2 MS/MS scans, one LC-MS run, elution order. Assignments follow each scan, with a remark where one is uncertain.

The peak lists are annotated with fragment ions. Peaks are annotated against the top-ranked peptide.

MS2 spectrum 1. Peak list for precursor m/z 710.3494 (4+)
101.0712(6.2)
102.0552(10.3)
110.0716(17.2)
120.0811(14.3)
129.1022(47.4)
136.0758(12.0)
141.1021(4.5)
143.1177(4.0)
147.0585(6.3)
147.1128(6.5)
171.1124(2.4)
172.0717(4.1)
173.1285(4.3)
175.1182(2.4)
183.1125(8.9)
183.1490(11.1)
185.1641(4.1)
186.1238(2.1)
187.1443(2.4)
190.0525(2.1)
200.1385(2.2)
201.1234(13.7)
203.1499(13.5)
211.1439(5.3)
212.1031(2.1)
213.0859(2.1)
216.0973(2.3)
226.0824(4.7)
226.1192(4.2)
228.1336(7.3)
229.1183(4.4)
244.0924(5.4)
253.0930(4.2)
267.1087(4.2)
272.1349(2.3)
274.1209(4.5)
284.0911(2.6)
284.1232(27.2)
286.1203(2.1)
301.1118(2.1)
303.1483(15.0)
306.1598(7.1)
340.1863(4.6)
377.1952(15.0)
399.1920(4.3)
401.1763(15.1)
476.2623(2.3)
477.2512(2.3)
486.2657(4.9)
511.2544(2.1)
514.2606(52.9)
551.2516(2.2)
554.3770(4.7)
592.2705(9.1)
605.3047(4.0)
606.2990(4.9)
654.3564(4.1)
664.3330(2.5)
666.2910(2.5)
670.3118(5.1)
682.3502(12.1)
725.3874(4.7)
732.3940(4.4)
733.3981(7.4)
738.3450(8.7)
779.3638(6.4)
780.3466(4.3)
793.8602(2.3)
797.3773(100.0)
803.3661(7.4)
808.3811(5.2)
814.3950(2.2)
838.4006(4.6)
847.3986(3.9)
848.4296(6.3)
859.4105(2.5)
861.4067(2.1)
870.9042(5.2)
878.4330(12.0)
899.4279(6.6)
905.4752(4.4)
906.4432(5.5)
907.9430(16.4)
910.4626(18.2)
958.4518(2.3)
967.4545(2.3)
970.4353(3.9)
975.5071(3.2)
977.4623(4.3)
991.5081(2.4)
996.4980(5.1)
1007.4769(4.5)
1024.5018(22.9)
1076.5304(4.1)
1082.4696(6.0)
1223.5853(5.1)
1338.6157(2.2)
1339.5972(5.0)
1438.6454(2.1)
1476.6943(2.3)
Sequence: unknown

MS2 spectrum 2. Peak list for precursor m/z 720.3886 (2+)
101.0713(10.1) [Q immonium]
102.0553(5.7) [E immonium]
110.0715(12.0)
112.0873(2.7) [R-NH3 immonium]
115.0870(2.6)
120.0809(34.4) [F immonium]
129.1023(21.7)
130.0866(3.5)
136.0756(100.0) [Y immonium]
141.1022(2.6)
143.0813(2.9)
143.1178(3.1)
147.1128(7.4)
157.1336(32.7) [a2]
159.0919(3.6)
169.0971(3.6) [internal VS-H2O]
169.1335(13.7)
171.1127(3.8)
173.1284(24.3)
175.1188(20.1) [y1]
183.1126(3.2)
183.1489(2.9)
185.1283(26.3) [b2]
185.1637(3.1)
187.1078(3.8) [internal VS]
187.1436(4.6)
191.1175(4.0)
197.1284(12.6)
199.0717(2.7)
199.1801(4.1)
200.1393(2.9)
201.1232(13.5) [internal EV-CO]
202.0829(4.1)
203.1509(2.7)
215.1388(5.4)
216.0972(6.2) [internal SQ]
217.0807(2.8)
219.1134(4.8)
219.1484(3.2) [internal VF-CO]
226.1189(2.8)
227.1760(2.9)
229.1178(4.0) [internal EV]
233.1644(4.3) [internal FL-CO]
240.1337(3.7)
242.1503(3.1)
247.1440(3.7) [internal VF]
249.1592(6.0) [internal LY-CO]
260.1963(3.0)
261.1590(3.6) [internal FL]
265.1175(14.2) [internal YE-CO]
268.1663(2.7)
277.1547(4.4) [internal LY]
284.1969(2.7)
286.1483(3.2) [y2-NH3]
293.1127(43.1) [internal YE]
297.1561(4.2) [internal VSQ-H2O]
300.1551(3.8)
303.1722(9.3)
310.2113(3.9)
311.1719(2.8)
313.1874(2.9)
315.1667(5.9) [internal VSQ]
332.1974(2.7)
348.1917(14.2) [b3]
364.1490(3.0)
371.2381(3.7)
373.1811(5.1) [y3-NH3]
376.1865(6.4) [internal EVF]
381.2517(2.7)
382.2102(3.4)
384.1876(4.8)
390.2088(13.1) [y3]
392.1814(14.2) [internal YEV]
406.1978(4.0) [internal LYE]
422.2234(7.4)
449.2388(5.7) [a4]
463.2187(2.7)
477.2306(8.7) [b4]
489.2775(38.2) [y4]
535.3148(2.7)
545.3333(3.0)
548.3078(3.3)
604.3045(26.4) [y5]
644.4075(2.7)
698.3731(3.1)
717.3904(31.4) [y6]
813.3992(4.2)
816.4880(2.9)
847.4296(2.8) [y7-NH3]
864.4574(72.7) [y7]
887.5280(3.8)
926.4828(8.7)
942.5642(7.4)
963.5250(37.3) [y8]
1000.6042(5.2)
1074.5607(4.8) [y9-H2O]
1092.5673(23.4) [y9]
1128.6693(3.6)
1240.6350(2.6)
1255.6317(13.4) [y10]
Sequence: ALYEVFLDVSQR
P(correct): 90%
Chemical formula: C66H102N16O20; Monoisotopic mass: 1438.7456 Da; Error: +11.8 ppm; Explained intensity: 70%; Source protein: Deoxyribonuclease-1-like 1 (DNASE1L1, Q2QDF0); Protein positions: 171-182; Taxon: Sus scrofa

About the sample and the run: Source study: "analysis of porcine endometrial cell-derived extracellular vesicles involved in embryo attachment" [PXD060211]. This sample is of Sus scrofa domesticus origin. The study asks how hormone treatment of primary porcine endometrial cells changes the protein cargo of their secreted extracellular vesicles and their effect on embryo attachment. Vesicles from untreated cells and from cells treated with diestrus-like estradiol plus progesterone were compared by proteomics, with three biological replicates per group. Recorded for this sample: strain: primary endometrial cells; material: extracellular vesicles from cell culture medium; medium: DMEM without fetal bovine serum. Proteolysis: trypsin. Instrument for these spectra: Q Exactive.